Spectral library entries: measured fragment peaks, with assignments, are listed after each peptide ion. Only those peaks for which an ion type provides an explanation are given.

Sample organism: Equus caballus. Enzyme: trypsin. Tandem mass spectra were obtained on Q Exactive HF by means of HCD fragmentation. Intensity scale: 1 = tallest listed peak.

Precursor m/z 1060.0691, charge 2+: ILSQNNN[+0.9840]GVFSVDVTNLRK
(1334.751) 1.000 <y12+>
(1178.660) 0.708 <y10+>
(1449.776) 0.565 <y13+>
(1031.591) 0.543 <y9+>
(730.461) 0.436 <y6+>
(845.490) 0.422 <y7+>
(946.982) 0.379 <y17++>
(1051.556) 0.353 <precursor-NH3++>
(1563.824) 0.317 <y14+>
(631.392) 0.296 <y5+>
(1677.863) 0.290 <y15+>
(1277.731) 0.229 <y11+>
(227.177) 0.223 <b2+>
(944.557) 0.202 <y8+>
(199.182) 0.200 <a2+>
(216.099) 0.179 <internal SQ>
(785.384) 0.175 <b7+>
(938.471) 0.152 <y17-NH3++>
(1051.060) 0.139 <precursor-H2O++>
(839.437) 0.132 <y15++>
(1003.527) 0.124 <y18++>
(530.344) 0.112 <y4+>
(303.215) 0.102 <y2+>
(1431.757) 0.102 <y13-H2O+>
(1892.968) 0.100 <y17+>
(1660.847) 0.099 <y15-NH3+>
(416.300) 0.098 <y3+>
(1546.797) 0.089 <y14-NH3+>
(667.876) 0.088 <y12++>
ID confidence: very strong

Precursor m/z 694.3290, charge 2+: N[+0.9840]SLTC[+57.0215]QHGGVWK
(129.103) 1.000 <y1-H2O+>
(147.114) 0.767 <y1+>
(1072.503) 0.741 <y9+>
(159.092) 0.638 <W immonium>
(971.454) 0.635 <y8+>
(333.194) 0.566 <y2+>
(536.755) 0.566 <y9++>
(1055.462) 0.467 <b10+>
(546.307) 0.443 <y5+>
(130.087) 0.437 <y1-NH3+>
(683.365) 0.431 <y6+>
(110.072) 0.374 <H immonium>
(593.298) 0.302 <y10++>
(203.067) 0.257 <b2+>
(636.812) 0.240 <y11++>
(298.140) 0.229 <b3-H2O+>
(685.809) 0.224 <precursor-NH3++>
(486.230) 0.187 <y8++>
(956.397) 0.176 <b9+>
(794.402) 0.154 <y7-NH3+>
(417.195) 0.147 <b4+>
(175.071) 0.144 <a2+>
(316.155) 0.136 <b3+>
ID confidence: very strong

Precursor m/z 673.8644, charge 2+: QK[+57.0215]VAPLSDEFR
(863.429) 1.000 <y7+>
(664.853) 0.837 <precursor-H2O++>
(934.466) 0.690 <y8+>
(1033.534) 0.678 <y9+>
(296.173) 0.228 <b2-H2O+>
(175.120) 0.212 <y1+>
(297.156) 0.206 <b2-NH3+>
(396.226) 0.205 <b3-NH3+>
(467.264) 0.156 <b4-NH3+>
(322.189) 0.150 <y2+>
(413.253) 0.139 <b3+>
(451.231) 0.138 <y3+>
(653.290) 0.098 <y5+>
(120.082) 0.078 <F immonium>
(609.827) 0.070 <y10++>
(766.378) 0.068 <y6+>
(466.283) 0.062 <b4-H2O+>
(395.241) 0.056 <b3-H2O+>
ID confidence: strong